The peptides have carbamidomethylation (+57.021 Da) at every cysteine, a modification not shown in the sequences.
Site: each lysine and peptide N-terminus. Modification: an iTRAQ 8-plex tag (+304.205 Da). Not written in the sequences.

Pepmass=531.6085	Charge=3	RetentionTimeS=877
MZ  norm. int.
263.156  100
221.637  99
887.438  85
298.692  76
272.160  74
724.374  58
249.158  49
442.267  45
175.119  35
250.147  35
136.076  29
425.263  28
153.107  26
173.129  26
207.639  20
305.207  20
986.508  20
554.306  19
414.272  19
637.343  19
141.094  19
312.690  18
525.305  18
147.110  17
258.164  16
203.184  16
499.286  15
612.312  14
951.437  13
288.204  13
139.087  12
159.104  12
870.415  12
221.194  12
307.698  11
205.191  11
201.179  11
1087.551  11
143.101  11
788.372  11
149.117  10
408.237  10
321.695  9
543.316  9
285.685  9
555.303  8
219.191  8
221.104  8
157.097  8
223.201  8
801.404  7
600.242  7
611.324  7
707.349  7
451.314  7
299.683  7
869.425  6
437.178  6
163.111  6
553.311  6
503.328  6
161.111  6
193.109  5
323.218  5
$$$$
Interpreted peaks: Imm-Y = 136.08; y1 = 175.12; b1^2 = 221.64; b2-H2O^2 = 263.16; b2^2 = 272.16; y2 = 288.20; b3-H2O^2 = 312.69; b3^2 = 321.70; y3-NH3 = 408.24; a1 = 414.27; y3 = 425.26; b1 = 442.27; b2-H2O = 525.31; b2 = 543.32; y4 = 554.31; y5-CH4SO = 637.34; y6-CH4SO = 724.37; y6 = 788.37; y7-CH4SO = 887.44; y7 = 951.44; y8-CH4SO = 986.51; y9-CH4SO = 1087.55
Ranked matches:
1. HTVYSM(ox)EHIR, 0.99
PTMs: oxidation on M6 | Chemical formula: C62[13C]7H109N20[15N]O20S | Mass error: -2.9 ppm | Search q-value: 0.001 | Precursor neutral mass: 1591.804 Da

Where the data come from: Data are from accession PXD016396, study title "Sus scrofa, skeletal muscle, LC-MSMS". The biological material was derived from Sus scrofa domesticus. Conditions of this sample: run type: fraction series; strain: Duroc x Landrace x Large White crossbred; material: longissimus dorsi skeletal muscle; multiplexed diets: control (1.31% lysine), lysine deficiency (0.83% lysine), lysine rescue, pooled reference; fraction: 12. Protease: trypsin. Peptides were fragmented with HCD and the spectra were recorded on Orbitrap Fusion.